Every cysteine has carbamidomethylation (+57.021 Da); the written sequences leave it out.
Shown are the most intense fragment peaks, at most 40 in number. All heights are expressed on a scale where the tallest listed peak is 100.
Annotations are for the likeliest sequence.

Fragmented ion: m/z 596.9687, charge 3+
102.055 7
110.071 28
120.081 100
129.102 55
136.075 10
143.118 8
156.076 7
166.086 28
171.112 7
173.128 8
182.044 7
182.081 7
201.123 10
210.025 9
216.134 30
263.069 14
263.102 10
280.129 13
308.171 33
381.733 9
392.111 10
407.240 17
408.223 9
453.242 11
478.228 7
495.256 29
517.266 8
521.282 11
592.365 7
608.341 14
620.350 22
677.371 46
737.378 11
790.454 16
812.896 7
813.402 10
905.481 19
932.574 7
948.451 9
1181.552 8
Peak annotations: y1 = 166.086 | y2 = 280.129 | y3 = 408.223 | y4 = 495.256 | y5 = 608.341 | y6 = 737.378 | b2 = 171.112 | b3 = 308.171 | b4 = 407.240 | b6 = 521.282 | b7 = 620.350 | b8 = 677.371 | b9 = 790.454 | b10 = 905.481 | b10++ = 453.242 | b12 = 1181.552 | y2-NH3 = 263.102 | y4-NH3 = 478.228 | a2 = 143.118 | IS-CO internal = 173.128 | IS internal = 201.123 | SK internal = 216.134 | DM[Oxidation] internal = 263.069 | DM[Oxidation]E internal = 392.111 | imm. E = 102.055 | imm. H = 110.071 | imm. F = 120.081
Interpretation: LGHVGGVGIDM[Oxidation]EISKNF
Probability: 99%
Calculated mass: 1787.8876 Da; Precursor error: -1.9 ppm; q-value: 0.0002; Protein: Dihydrolipoyl dehydrogenase, mitochondrial (DLD, P09622); Measured neutral mass: 1787.884 Da; Order not fixed by the main ion series: L1-G2

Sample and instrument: The sample material stems from Homo sapiens. Experimental condition: material: prefrontal cortex, sarkosyl-insoluble filament extract; clinical group: FTLD-TDP type C; extract: sarkosyl-insoluble, chymotrypsin digest; fraction: 4. Proteolysis was carried out with chymotrypsin. Instrument and fragmentation method: Q Exactive Plus, HCD.